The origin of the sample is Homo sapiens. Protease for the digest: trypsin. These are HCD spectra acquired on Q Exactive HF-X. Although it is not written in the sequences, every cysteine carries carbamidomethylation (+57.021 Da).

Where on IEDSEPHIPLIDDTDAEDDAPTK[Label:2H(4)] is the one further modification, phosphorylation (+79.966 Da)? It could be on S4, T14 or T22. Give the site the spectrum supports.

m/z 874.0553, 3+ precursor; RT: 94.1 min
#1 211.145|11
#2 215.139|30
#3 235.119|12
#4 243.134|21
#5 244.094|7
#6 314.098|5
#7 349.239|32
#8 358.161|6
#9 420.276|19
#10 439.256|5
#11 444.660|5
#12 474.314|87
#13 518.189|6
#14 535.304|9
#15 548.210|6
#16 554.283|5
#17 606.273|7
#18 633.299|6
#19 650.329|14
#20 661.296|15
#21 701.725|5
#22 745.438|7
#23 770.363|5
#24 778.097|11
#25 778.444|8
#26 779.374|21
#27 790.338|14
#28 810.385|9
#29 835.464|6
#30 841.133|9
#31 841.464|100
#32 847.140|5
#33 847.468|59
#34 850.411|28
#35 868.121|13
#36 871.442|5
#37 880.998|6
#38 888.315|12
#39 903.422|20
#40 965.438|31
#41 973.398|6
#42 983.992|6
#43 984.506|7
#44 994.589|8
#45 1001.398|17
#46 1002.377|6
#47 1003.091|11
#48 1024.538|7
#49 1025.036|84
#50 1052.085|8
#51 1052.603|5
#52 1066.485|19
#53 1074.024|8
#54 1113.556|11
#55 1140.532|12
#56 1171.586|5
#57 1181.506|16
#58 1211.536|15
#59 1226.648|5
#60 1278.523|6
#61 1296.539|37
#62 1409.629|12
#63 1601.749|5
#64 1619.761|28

The site turns out to be S4: IEDS[Phospho]EPHIPLIDDTDAEDDAPTK[Label:2H(4)]. The assignment to S4 agrees with y10 at 1066.485, y12 at 1296.539 and y15 at 1619.761, while the assignment to T14 does not. The site that agrees with y3 at 349.239, y9 at 965.438 and y12 at 1296.539 is S4 and not T22.

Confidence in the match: firm, 99%
Peak annotations: 211.15: internal IP, 215.14: a2, 235.12: internal PH, 243.13: b2, 349.24: y3, 358.16: b3, 420.28: y4, 439.26: internal PLID, 444.66: b7 2+, 535.30: y5, 554.28: internal PLIDD, 606.27: b10 2+, 633.30: y6-NH3, 650.33: y6, 779.37: y7, 790.34: b7-H3PO4, 810.39: y15 2+, 850.41: y8, 888.32: b7, 903.42: b8-H3PO4, 965.44: y9, 973.40: a8, 983.99: y18 2+, 1001.40: b8, 1066.49: y10, 1113.56: b10-H3PO4, 1140.53: y21-H3PO4 2+, 1181.51: y11, 1211.54: b10, 1226.65: b11-H3PO4, 1278.52: y12-H2O, 1296.54: y12, 1409.63: y13, 1601.75: y15-H2O, 1619.76: y15